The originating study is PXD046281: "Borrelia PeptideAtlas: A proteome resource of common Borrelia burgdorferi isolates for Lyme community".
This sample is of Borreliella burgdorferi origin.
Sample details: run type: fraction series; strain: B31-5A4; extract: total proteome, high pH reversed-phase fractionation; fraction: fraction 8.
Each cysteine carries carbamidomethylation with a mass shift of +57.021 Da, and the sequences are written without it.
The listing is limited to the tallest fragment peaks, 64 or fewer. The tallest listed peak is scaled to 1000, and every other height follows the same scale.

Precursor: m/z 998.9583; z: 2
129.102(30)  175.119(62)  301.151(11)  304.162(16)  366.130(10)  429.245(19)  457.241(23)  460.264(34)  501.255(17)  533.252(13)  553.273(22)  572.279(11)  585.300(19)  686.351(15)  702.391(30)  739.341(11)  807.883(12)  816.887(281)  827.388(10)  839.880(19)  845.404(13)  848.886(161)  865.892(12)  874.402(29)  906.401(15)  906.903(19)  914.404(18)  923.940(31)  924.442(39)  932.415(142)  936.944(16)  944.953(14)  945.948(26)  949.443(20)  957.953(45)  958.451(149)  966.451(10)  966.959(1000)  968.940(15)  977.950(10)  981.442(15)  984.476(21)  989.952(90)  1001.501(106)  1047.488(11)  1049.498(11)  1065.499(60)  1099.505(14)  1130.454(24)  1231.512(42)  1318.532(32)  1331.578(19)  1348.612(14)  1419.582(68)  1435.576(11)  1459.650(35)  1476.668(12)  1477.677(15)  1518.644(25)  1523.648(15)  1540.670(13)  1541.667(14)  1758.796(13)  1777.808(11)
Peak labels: 175.119 (y1), 304.162 (y2), 460.264 (y3), 702.391 (y5), 1065.499 (y8), 1540.670 (y13), 848.886 (y15^2+), 906.401 (y16^2+), 301.151 (b3), 457.241 (b5), 585.300 (b7), 686.351 (b8), 932.415 (b10), 572.279 (y4-17), 1001.501 (y8-64), 1047.488 (y8-18), 1348.612 (y11-64), 1476.668 (y13-64), 1523.648 (y13-17), 816.887 (y15-64^2+), 839.880 (y15-18^2+), 874.402 (y16-64^2+), 914.404 (b10-18), 1231.512 (b13-64), 1758.796 (b17-64), 429.245 (a5), 966.959 (p-64^2+), 989.952 (p-18^2+), 906.903 (y16^2+ M+1), 1477.677 (y13-64 M+1), 1541.667 (y13 M+1)
Likeliest peptide: GKDGVGATMDSM[Oxidation]ELERER [very strong]
PTMs: oxidation on M12; Molecular formula: C78H133N25O32S2; Theoretical neutral mass: 1995.8990 Da; Mass error: +1.5 ppm; Explained intensity: 74%; Residues the ladder does not order: G1-K2, G4-V5, G6-A7, M9-D10, S11-E13, L14-E15